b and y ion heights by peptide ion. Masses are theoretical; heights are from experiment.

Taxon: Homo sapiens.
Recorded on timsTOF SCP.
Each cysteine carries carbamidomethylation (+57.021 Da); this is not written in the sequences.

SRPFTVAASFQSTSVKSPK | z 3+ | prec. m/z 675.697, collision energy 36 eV
244.140|0.21 = b2
244.166|0.31 = y2
295.158|0.27 = b5²⁺
331.198|0.71 = y3
380.211|0.61 = b7²⁺
415.730|0.39 = b8²⁺
417.240|0.52 = y8²⁺
459.246|0.48 = b9²⁺
459.293|0.69 = y4
481.269|0.33 = y9²⁺
488.262|0.38 = b4
554.803|0.88 = y10²⁺
558.361|0.32 = y5
589.309|1.00 = b5
598.320|0.60 = y11²⁺
633.838|0.28 = y12²⁺
645.393|0.53 = y6
669.357|0.17 = y13²⁺
688.378|0.77 = b6
746.441|0.46 = y7
759.415|0.77 = b7
830.452|0.67 = b8
833.473|0.76 = y8
842.949|0.42 = y16²⁺
891.475|0.27 = y17²⁺
917.484|0.27 = b9
961.531|0.36 = y9
1064.552|0.13 = b10
1108.600|0.19 = y10

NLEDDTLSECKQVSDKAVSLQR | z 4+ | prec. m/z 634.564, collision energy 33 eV
228.134|0.34 = b2
303.178|0.58 = y2
357.177|0.40 = b3
401.251|0.44 = y7²⁺
416.262|0.18 = y3
502.280|0.55 = y9²⁺
503.294|0.57 = y4
551.814|0.72 = y10²⁺
602.362|0.52 = y5
615.844|0.68 = y11²⁺
673.399|1.00 = y6
679.891|0.42 = y12²⁺
759.906|0.37 = y13²⁺
801.494|0.30 = y7
824.428|0.52 = y14²⁺
867.944|0.69 = y15²⁺
916.521|0.20 = y8
1003.553|0.28 = y9
1102.621|0.24 = y10

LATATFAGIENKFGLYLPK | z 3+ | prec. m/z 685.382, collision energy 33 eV
244.166|0.46 = y2
286.176|0.48 = b3
357.213|0.77 = b4
357.250|0.34 = y3
483.295|0.37 = y8²⁺
520.313|0.35 = y4
540.316|0.51 = y9²⁺
605.329|0.60 = b6
609.330|0.41 = b12²⁺
661.379|0.21 = y11²⁺
676.366|0.57 = b7
682.864|0.66 = b13²⁺
689.890|0.36 = y12²⁺
690.419|0.18 = y6
711.375|1.00 = b14²⁺
725.409|0.56 = y13²⁺
733.388|0.53 = b8
798.943|0.36 = y14²⁺
837.487|0.39 = y7
846.472|0.18 = b9
849.448|0.30 = b16²⁺
849.467|0.53 = y15²⁺
884.985|0.50 = y16²⁺
971.028|0.58 = y18²⁺

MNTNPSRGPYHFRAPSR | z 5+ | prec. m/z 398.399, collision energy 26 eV
262.151|0.61 = y2
359.204|0.57 = y3
367.209|1.00 = y6²⁺
430.241|0.77 = y4
435.738|0.57 = y7²⁺
461.181|0.24 = b4
517.270|0.58 = y8²⁺
565.796|0.42 = y9²⁺
586.342|0.66 = y5
594.307|0.61 = y10²⁺
733.410|0.39 = y6
870.469|0.28 = y7

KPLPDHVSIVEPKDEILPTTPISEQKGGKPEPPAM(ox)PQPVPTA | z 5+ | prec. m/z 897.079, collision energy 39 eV
288.155|1.00 = y3
339.239|0.12 = b3
494.285|0.50 = b9²⁺
543.819|0.48 = b10²⁺
608.340|0.68 = b11²⁺
778.428|0.59 = b14²⁺
842.949|0.66 = b15²⁺
856.423|0.66 = y8
899.491|0.39 = b16²⁺
956.033|0.33 = b17²⁺
988.001|0.30 = y19²⁺
1105.607|0.60 = b20²⁺
1318.713|0.21 = b24²⁺

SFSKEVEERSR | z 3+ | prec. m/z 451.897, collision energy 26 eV
235.108|0.44 = b2
262.151|0.27 = y2
274.151|0.32 = y4²⁺
388.206|0.37 = y6²⁺
418.252|0.19 = y3
452.728|0.84 = y7²⁺
516.775|0.40 = y8²⁺
560.291|1.00 = y9²⁺
633.826|0.28 = y10²⁺
676.337|0.11 = y5
678.346|0.09 = b6
775.406|0.05 = y6

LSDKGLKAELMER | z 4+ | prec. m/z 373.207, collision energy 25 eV
304.162|0.38 = y2
339.168|0.22 = y5²⁺
407.245|0.59 = b8²⁺
435.202|1.00 = y3
438.734|0.30 = y7²⁺
501.267|0.28 = b5
548.286|0.45 = y4
587.834|0.54 = y10²⁺
614.351|0.37 = b6
658.350|0.22 = b12²⁺
677.329|0.30 = y5
748.366|0.66 = y6
813.483|0.25 = b8
876.461|0.26 = y7
942.525|0.48 = b9

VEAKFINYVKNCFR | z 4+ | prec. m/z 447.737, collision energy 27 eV
322.187|0.64 = y2
412.216|0.70 = y6²⁺
428.250|0.09 = b4
482.218|0.49 = y3
550.769|0.45 = y8²⁺
575.319|0.20 = b5
596.261|0.55 = y4
607.311|1.00 = y9²⁺
680.845|0.45 = y10²⁺
724.356|0.77 = y5
823.424|0.08 = y6
1100.531|0.33 = y8

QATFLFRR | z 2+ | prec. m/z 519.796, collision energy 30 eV
331.220|0.55 = y2
478.288|0.80 = y3
561.303|0.09 = b5
591.373|0.80 = y4
738.441|1.00 = y5
839.489|0.14 = y6
864.473|0.72 = b7
910.526|0.55 = y7

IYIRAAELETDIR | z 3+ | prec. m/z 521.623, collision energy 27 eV
277.155|0.25 = b2
288.203|1.00 = y2
403.230|0.25 = y3
504.278|0.31 = y4
509.264|0.26 = y9²⁺
587.315|0.27 = y10²⁺
617.377|0.41 = b5
633.320|0.32 = y5
643.857|0.90 = y11²⁺
688.414|0.17 = b6
725.388|0.43 = y12²⁺
746.404|0.06 = y6
817.457|0.32 = b7
930.541|0.06 = b8
1017.521|0.10 = y9

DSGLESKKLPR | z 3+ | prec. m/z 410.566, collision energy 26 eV
321.227|0.53 = y5²⁺
359.174|0.29 = b7²⁺
385.256|0.57 = y3
423.222|0.44 = b8²⁺
485.806|0.72 = y8²⁺
513.351|1.00 = y4
514.317|0.48 = y9²⁺
641.446|0.09 = y5
728.478|0.33 = y6
857.520|0.37 = y7